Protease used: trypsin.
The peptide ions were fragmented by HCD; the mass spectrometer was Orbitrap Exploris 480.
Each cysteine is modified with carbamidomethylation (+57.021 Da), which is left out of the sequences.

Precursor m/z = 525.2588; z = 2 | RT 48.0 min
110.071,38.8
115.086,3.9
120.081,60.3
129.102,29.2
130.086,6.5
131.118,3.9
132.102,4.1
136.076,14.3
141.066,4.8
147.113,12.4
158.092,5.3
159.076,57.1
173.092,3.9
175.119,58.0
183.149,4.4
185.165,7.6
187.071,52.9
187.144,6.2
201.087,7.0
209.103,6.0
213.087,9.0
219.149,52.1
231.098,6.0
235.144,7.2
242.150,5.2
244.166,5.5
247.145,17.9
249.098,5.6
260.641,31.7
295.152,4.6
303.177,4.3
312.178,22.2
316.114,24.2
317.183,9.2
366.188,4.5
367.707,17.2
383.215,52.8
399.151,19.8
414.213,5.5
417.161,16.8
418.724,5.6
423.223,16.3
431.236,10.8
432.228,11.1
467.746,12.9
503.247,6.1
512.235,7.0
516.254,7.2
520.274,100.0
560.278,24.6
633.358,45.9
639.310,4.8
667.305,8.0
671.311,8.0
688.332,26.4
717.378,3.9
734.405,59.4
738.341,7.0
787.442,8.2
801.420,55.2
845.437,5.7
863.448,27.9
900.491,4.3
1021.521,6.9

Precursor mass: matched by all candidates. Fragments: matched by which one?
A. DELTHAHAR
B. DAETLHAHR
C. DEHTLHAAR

B, which is DAETLHAHR.

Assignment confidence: very high, 99%
Fragment ions: 520.27: y4; 734.41: y6; 175.12: y1; 159.08: a2; 187.07: b2; 383.22: y3; 633.36: y5; 110.07: immonium H; 260.64: y4++; 863.45: y7; 316.11: b3; 312.18: y2; 399.15: b4-H2O; 367.71: y6++; 417.16: b4; 423.22: y7-H2O++; 467.75: y8++; 432.23: y7++; 317.18: y5++; 213.09: ET-H2O internal; 667.31: b6; 516.25: precursor-H2O++; 201.09: AE internal; 512.24: b5-H2O; 738.34: b7; 503.25: y4-NH3; 209.10: HA internal; 231.10: ET internal; 845.44: y7-H2O; 158.09: y1-NH3; 639.31: a6; 295.15: y2-NH3; 366.19: y3-NH3; 717.38: y6-NH3; 173.09: AE-CO internal